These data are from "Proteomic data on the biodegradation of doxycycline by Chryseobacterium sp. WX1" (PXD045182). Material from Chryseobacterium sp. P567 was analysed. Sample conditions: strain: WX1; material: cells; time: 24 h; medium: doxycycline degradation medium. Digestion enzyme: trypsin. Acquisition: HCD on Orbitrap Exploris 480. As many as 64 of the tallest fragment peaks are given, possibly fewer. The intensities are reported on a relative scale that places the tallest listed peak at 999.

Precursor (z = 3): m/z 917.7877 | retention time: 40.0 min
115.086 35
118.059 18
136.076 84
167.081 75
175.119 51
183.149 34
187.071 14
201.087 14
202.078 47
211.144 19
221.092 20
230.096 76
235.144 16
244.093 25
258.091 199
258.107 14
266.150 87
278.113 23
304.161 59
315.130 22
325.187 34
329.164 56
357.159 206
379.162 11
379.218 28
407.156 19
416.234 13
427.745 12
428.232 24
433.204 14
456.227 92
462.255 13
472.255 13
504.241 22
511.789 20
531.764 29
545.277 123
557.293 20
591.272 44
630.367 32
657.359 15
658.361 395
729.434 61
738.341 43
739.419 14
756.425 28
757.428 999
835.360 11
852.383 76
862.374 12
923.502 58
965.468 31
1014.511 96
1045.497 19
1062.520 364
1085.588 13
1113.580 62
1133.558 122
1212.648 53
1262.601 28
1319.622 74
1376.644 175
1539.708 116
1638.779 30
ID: [+229.1629]-DAELVPC[+57.0215]VVYGGEAPLNFSAEER [99%]
Modified residues: a TMT 6/10/11-plex tag on the N-terminus and carbamidomethylation on C7
Error: -0.4 ppm
Share of listed intensity explained: 88%
Bond coverage: 20 of 22
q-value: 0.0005
Protein match: Large ribosomal subunit protein bL25 (rplY, A0A1Z3W7D0)
Observed mass: 2750.341 Da
Peak labels: 136.076 -> imm(Y), 175.119 -> y1, 183.149 -> PL-CO internal, 187.071 -> GE internal, 201.087 -> AE internal, 211.144 -> PL internal, 221.092 -> YG internal, 230.096 -> PC[+57.0215]-CO internal, 244.093 -> GGE internal, 258.091 -> PC[+57.0215] internal, 258.107 -> GEA internal, 278.113 -> YGG internal, 304.161 -> y2, 315.130 -> GGEA internal, 325.187 -> PLN internal, 357.159 -> VPC[+57.0215] internal, 407.156 -> YGGE internal, 416.234 -> b2, 433.204 -> y3, 456.227 -> VPC[+57.0215]V internal, 472.255 -> PLNF internal, 504.241 -> y4, 531.764 -> y9++, 545.277 -> b3, 591.272 -> y5, 630.367 -> a4, 658.361 -> b4, 729.434 -> a5, 738.341 -> y6, 739.419 -> b5-H2O, 757.428 -> b5, 835.360 -> y7-NH3, 852.383 -> y7, 965.468 -> y8, 1014.511 -> b7, 1045.497 -> y9-NH3, 1062.520 -> y9, 1085.588 -> a8, 1113.580 -> b8, 1133.558 -> y10, 1212.648 -> b9, 1262.601 -> y11, 1319.622 -> y12, 1376.644 -> y13, 1539.708 -> y14, 1638.779 -> y15